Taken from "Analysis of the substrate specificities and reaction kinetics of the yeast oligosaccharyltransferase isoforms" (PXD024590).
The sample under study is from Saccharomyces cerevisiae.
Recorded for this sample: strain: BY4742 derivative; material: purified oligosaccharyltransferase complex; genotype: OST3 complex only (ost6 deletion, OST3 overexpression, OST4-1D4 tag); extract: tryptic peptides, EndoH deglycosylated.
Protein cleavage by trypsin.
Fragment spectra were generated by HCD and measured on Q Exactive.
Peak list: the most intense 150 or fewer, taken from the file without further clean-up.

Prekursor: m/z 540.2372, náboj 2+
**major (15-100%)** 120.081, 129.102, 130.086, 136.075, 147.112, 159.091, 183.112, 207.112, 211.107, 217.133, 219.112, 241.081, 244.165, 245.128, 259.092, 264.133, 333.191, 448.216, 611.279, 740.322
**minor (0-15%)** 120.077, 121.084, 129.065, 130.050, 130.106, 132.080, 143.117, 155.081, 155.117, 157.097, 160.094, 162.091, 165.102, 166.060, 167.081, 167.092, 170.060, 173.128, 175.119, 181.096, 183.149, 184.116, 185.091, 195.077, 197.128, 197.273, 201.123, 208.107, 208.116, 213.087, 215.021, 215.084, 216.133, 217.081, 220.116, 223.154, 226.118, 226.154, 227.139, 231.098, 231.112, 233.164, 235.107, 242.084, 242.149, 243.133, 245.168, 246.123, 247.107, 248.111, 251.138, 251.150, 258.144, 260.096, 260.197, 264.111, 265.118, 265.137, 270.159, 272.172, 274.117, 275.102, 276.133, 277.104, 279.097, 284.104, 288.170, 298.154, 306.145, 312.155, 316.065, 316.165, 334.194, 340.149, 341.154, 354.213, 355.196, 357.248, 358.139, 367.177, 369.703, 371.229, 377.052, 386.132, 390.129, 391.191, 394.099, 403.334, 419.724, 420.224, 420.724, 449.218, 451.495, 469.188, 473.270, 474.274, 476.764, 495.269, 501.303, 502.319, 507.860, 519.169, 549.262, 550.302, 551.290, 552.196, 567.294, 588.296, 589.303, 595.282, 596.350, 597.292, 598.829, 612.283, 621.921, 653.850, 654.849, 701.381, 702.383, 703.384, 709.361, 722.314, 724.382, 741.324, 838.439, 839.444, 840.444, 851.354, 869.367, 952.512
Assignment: [Gln->pyro-Glu]-QVEEYDWK
Confidence in the match: confident, 99%
Mods: cyclisation to pyroglutamate on the N-terminus | Elemental formula: C50H66N10O17 | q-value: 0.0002 | Observed mass: 1078.460 Da | Residues whose order the peaks leave open: Q1-V2
Ions assigned: 147.11 y1, 333.19 y2, 448.22 y3, 611.28 y4, 306.15 y4^2, 740.32 y5, 869.37 y6, 211.11 b2, 340.15 b3, 469.19 b4, 129.10 y1-H2O, 130.09 y1-NH3, 316.17 y2-NH3, 722.31 y5-H2O, 851.35 y6-H2O, 183.11 a2, 312.16 a3, 231.10 internal EE-CO, 241.08 internal EE-H2O, 259.09 internal EE, 279.10 internal YD, 136.08 imm. Y, 159.09 imm. W, 130.11 y1-H2O M+1, 160.09 imm. W M+1, 184.12 a2 M+1, 242.08 internal EE-H2O M+1, 260.10 internal EE M+1, 334.19 y2 M+1, 341.15 b3 M+1, 449.22 y3 M+1, 612.28 y4 M+1, 741.32 y5 M+1